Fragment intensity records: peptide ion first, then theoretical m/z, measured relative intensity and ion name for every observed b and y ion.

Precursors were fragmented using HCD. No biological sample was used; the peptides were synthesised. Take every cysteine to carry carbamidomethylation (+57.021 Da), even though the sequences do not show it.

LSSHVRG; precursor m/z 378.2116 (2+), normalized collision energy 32
1. 201.123	9 [b2]
2. 232.140	11 [y2]
3. 234.638	49 [y4++]
4. 278.154	32 [y5++]
5. 321.670	36 [y6++]
6. 331.209	34 [y3]
7. 468.268	27 [y4]
8. 555.300	64 [y5]
9. 642.332	100 [y6]

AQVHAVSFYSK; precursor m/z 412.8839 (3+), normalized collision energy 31
1. 147.113	58 [y1]
2. 199.108	7 [y3++]
3. 200.103	32 [b2]
4. 234.145	100 [y2]
5. 272.642	14 [y4++]
6. 397.208	69 [y3]
7. 436.230	25 [b4]
8. 469.740	72 [y8++]
9. 507.267	25 [b5]
10. 519.274	22 [y9++]
11. 544.277	29 [y4]
12. 631.309	80 [y5]
13. 730.377	39 [y6]
14. 801.414	74 [y7]
15. 938.473	17 [y8]

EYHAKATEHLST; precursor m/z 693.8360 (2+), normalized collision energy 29
1. 207.098	11 [y2]
2. 430.172	58 [b3]
3. 457.241	16 [y4]
4. 501.209	30 [b4]
5. 534.249	86 [b9++]
6. 547.783	70 [y10++]
7. 590.791	100 [b10++]
8. 629.304	21 [b5]
9. 634.307	73 [b11++]
10. 758.368	19 [y7]
11. 886.463	14 [y8]
12. 957.500	27 [y9]
13. 1067.490	21 [b9]

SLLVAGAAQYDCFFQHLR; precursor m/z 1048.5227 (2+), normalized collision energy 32
1. 175.119	15 [y1]
2. 201.123	62 [b2]
3. 288.203	11 [y2]
4. 314.207	100 [b3]
5. 413.276	21 [b4]
6. 425.262	23 [y3]
7. 484.313	8 [b5]
8. 541.334	6 [b6]
9. 553.320	15 [y4]
10. 612.372	10 [b7]
11. 643.293	1 [y9++]
12. 683.409	6 [b8]
13. 700.389	12 [y5]
14. 707.322	2 [y10++]
15. 742.841	6 [y11++]
16. 778.359	4 [y12++]
17. 806.870	9 [y13++]
18. 811.467	1 [b9]
19. 842.388	13 [y14++]
20. 847.457	8 [y6]
21. 891.923	8 [y15++]
22. 948.465	4 [y16++]
23. 974.531	1 [b10]
24. 1007.488	30 [y7]
25. 1122.515	25 [y8]
26. 1285.578	34 [y9]
27. 1413.637	29 [y10]
28. 1484.674	34 [y11]
29. 1555.711	12 [y12]
30. 1612.733	40 [y13]
31. 1683.770	34 [y14]
32. 1782.838	6 [y15]
33. 1895.922	1 [y16]

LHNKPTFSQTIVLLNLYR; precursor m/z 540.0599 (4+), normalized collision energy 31
1. 175.119	16 [y1]
2. 251.150	26 [b2]
3. 338.182	17 [y2]
4. 365.193	6 [b3]
5. 451.266	21 [y3]
6. 493.288	4 [b4]
7. 527.277	19 [b9++]
8. 565.309	100 [y4]
9. 577.801	63 [b10++]
10. 634.343	42 [b11++]
11. 678.393	70 [y5]
12. 683.878	31 [b12++]
13. 691.389	4 [b6]
14. 740.420	6 [b13++]
15. 791.477	57 [y6]
16. 838.457	5 [b7]
17. 890.546	41 [y7]
18. 1154.595	3 [b10]

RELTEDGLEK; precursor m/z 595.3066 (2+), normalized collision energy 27
1. 147.113	70 [y1]
2. 276.155	51 [y2]
3. 286.151	6 [b2]
4. 372.680	3 [b6++]
5. 389.239	5 [y3]
6. 399.235	3 [b3]
7. 401.190	6 [b7++]
8. 446.261	82 [y4]
9. 457.733	7 [b8++]
10. 500.283	3 [b4]
11. 522.254	5 [b9++]
12. 561.288	21 [y5]
13. 629.325	23 [b5]
14. 690.330	4 [y6]
15. 744.352	98 [b6]
16. 791.378	4 [y7]
17. 801.374	48 [b7]
18. 904.462	3 [y8]
19. 914.458	94 [b8]
20. 1033.505	6 [y9]
21. 1043.500	100 [b9]

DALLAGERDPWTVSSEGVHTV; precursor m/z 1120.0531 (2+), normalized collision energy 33
1. 110.071	100 [imm(H)]
2. 187.071	14 [b2]
3. 219.134	8 [y2]
4. 300.155	48 [b3]
5. 356.193	81 [y3]
6. 413.239	13 [b4]
7. 455.261	4 [y4]
8. 484.277	7 [b5]
9. 512.283	15 [y5]
10. 612.804	2 [b11++]
11. 641.325	4 [y6]
12. 663.328	6 [b12++]
13. 670.341	2 [b7]
14. 728.357	6 [y7]
15. 815.389	17 [y8]
16. 826.442	13 [b8]
17. 878.418	3 [y16++]
18. 914.458	5 [y9]
19. 941.469	62 [b9]
20. 942.460	25 [b18++]
21. 1010.990	18 [b19++]
22. 1015.505	5 [y10]
23. 1038.521	5 [b10]
24. 1061.514	14 [b20++]
25. 1062.540	11 [y20++]
26. 1224.601	9 [b11]
27. 1298.638	8 [y12]
28. 1325.648	6 [b12]
29. 1424.717	7 [b13]

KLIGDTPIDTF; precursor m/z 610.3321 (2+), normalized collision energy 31
1. 166.086	100 [y1]
2. 267.134	71 [y2]
3. 355.270	34 [b3]
4. 363.213	11 [b7++]
5. 527.319	36 [b5]
6. 592.298	30 [y5]
7. 628.366	95 [b6]
8. 725.419	13 [b7]
9. 838.503	80 [b8]
10. 953.530	100 [b9]
11. 1054.578	35 [b10]

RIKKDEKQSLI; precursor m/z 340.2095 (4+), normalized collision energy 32
1. 132.102	100 [y1]
2. 263.695	49 [b4++]
3. 270.192	33 [b2]
4. 300.187	5 [b7+++]
5. 321.208	45 [b5++]
6. 342.873	9 [b8+++]
7. 359.211	2 [y6++]
8. 371.884	15 [b9+++]
9. 385.730	17 [b6++]
10. 398.287	77 [b3]
11. 449.777	57 [b7++]
12. 513.806	32 [b8++]
13. 526.382	15 [b4]
14. 557.322	30 [b9++]
15. 641.409	33 [b5]
16. 770.452	25 [b6]
17. 898.547	11 [b7]

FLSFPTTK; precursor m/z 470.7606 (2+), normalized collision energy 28
1. 147.113	7 [y1]
2. 248.160	4 [y2]
3. 261.160	17 [b2]
4. 348.192	3 [b3]
5. 349.208	2 [y3]
6. 446.261	39 [y4]
7. 593.329	10 [y5]
8. 680.361	100 [y6]
9. 793.445	17 [y7]

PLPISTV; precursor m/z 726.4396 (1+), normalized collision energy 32
1. 211.144	64 [b2]
2. 219.134	3 [y2]
3. 306.166	14 [y3]
4. 308.197	21 [b3]
5. 419.250	2 [y4]
6. 421.281	13 [b4]
7. 508.313	7 [b5]
8. 516.303	100 [y5]
9. 609.361	2 [b6]
10. 629.387	7 [y6]

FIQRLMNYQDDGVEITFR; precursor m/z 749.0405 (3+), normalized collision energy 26
1. 175.119	7 [y1]
2. 261.160	16 [b2]
3. 322.187	7 [y2]
4. 389.218	4 [b3]
5. 423.235	27 [y3]
6. 452.247	9 [b7++]
7. 533.779	17 [b8++]
8. 536.319	35 [y4]
9. 545.319	9 [b4]
10. 590.286	6 [y10++]
11. 597.808	11 [b9++]
12. 655.322	7 [b10++]
13. 658.404	17 [b5]
14. 665.362	100 [y5]
15. 671.817	6 [y11++]
16. 712.835	5 [b11++]
17. 728.839	1 [y12++]
18. 741.346	9 [b12++]
19. 764.430	17 [y6]
20. 789.444	40 [b6]
21. 790.880	3 [b13++]
22. 821.452	44 [y7]
23. 903.487	48 [b7]
24. 928.952	5 [y15++]
25. 936.479	42 [y8]
26. 992.981	33 [y16++]
27. 1051.505	80 [y9]
28. 1066.550	26 [b8]
29. 1179.564	17 [y10]
30. 1194.609	7 [b9]
31. 1309.636	4 [b10]
32. 1342.627	1 [y11]
33. 1424.663	1 [b11]
34. 1456.670	1 [y12]
35. 1481.684	4 [b12]

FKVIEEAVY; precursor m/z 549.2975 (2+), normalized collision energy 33
1. 182.081	100 [y1]
2. 276.171	9 [b2]
3. 281.150	11 [y2]
4. 373.708	3 [b6++]
5. 375.239	8 [b3]
6. 409.226	2 [b7++]
7. 488.323	5 [b4]
8. 617.366	5 [b5]
9. 746.408	12 [b6]
10. 817.445	47 [b7]
11. 916.514	15 [b8]

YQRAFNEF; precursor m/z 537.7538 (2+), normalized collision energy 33
1. 166.086	100 [y1]
2. 292.129	12 [b2]
3. 295.129	3 [y2]
4. 390.693	3 [b6++]
5. 448.230	24 [b3]
6. 455.214	9 [b7++]
7. 519.267	20 [b4]
8. 666.336	39 [b5]
9. 780.379	100 [b6]
10. 783.378	32 [y6]
11. 909.421	58 [b7]
12. 911.437	18 [y7]